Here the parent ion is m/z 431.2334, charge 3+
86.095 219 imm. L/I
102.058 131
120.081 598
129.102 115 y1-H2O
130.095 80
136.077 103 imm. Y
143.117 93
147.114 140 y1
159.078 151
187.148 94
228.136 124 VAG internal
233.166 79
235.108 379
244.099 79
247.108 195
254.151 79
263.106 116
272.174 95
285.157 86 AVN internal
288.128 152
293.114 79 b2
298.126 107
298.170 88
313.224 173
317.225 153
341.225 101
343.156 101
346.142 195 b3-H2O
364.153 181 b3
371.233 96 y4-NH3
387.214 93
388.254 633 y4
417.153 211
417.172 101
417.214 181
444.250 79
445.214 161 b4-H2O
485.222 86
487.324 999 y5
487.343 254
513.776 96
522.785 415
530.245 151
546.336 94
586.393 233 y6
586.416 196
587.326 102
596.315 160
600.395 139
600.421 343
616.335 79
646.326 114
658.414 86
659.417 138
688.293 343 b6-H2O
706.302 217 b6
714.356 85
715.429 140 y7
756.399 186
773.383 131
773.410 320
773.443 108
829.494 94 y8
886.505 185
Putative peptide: EYAVNEVVAGIK (0.99)
Mods: none
Elemental formula: C58H94N14O19
Calculated monoisotopic mass: 1290.6820 Da
Share of listed intensity explained: 37%
Neutral mass: 1290.678 Da
Residues the ladder does not order: E1-Y2, A9-I11

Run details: The biological material was derived from Homo sapiens. Proteins were digested with trypsin. Mass spectrometer used: TripleTOF 5600.